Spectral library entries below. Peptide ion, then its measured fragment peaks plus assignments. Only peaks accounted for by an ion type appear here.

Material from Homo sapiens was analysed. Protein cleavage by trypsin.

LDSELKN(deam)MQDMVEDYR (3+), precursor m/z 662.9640
158.092|3 [y(1)-17], 175.119|23 [y(1)], 189.086|5 [internal SE-28], 199.070|3 [internal SE-18], 201.123|31 [a(2)],
203.066|3 [internal DS], 215.138|4 [internal EL-28], 217.082|13 [internal SE], 229.118|31 [b(2)], 242.185|11 [internal LK],
243.133|4 [internal EL], 244.091|7 [internal QD], 244.128|4 [internal KN(deam)], 314.099|8 [internal DSE-18], 316.150|4 [b(3)],
321.155|4 [y(2)-17], 330.166|4 [internal SEL], 332.105|8 [internal DSE], 338.182|100 [y(2)], 427.180|6 [b(4)-18],
445.189|8 [b(4)], 453.206|12 [y(3)], 540.259|4 [b(5)-18], 558.268|9 [b(5)], 582.251|48 [y(4)],
681.319|56 [y(5)], 812.358|40 [y(6)], 914.423|4 [b(8)-18], 927.377|24 [y(7)], 928.394|28 [y(15)-18^2],
932.431|7 [b(8)], 1038.436|6 [y(8)-17], 1055.443|13 [y(8)], 1175.527|23 [b(10)], 1186.481|22 [y(9)],
1284.467|7 [y(10)-17], 1301.511|59 [y(10)], 1429.600|19 [y(11)], 1758.769|12 [y(14)], 1873.780|12 [y(15)]
Chance of being right: 99%

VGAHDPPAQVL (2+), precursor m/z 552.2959
231.171|22 [y(2)], 365.195|2 [b(4)], 373.185|7 [b(8)^2], 394.208|24 [internal PPAQ], 428.210|4 [b(9)-18^2],
437.212|14 [b(9)^2], 462.215|3 [b(5)-18], 480.219|45 [b(5)], 577.268|14 [b(6)], 674.327|8 [b(7)],
745.362|63 [b(8)], 873.420|100 [b(9)], 972.492|9 [b(10)]
Chance of being right: 99%

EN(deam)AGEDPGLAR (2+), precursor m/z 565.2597
175.119|15 [y(1)], 227.066|8 [b(2)-18], 245.077|5 [b(2)], 246.156|9 [y(2)], 257.163|4 [y(5)^2],
270.109|8 [internal DPG], 298.103|10 [b(3)-18], 302.100|6 [internal GED], 355.125|14 [b(4)-18], 416.264|3 [y(4)],
484.166|5 [b(5)-18], 513.315|100 [y(5)], 628.345|29 [y(6)], 757.387|11 [y(7)], 814.408|47 [y(8)],
885.439|12 [y(9)], 1000.477|5 [y(10)]
Chance of being right: 99%